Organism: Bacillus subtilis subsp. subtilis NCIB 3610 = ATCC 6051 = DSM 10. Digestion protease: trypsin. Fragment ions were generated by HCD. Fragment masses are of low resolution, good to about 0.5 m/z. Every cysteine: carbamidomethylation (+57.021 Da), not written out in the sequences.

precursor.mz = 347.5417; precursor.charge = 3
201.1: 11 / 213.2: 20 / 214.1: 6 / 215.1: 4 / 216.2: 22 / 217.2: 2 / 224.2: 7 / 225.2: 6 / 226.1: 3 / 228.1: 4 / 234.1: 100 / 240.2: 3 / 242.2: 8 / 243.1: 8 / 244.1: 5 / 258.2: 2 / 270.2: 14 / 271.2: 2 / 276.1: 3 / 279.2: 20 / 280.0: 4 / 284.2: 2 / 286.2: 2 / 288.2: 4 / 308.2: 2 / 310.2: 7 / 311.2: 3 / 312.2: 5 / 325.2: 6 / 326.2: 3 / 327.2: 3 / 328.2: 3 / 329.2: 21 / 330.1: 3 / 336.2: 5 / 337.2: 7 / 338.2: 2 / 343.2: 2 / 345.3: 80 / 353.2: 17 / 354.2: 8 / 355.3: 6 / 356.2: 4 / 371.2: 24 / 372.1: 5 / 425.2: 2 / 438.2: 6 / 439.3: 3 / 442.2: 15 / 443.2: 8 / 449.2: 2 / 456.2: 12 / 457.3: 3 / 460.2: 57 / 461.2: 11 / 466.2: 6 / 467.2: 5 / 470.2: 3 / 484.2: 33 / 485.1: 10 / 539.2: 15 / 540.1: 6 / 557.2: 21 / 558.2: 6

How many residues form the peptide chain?
The peptide is 9 residues long.

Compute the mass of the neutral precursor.
The neutral mass is 1039.603 Da, from (m/z − 1.00728) × 3.

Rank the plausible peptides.
* KLELPDGIR (99%)

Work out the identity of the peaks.
234.1 → b4-H2O 2+ or b4-NH3 2+
345.3 → y3
460.2 → y4
484.2 → b4
371.2 → b3
557.2 → y5
279.2 → y5 2+
353.2 → b3-H2O
270.2 → y5-H2O 2+ or y2-H2O
461.2 → y4 M+1
485.1 → b4 M+1
243.1 → b4 2+
242.2 → b2
558.2 → y5 M+1
372.1 → b3 M+1
288.2 → y2
343.2 → a3

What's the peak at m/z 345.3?
The peak at m/z 345.3 comes from y3, that is, the last 3 residues (GIR), charge 1+.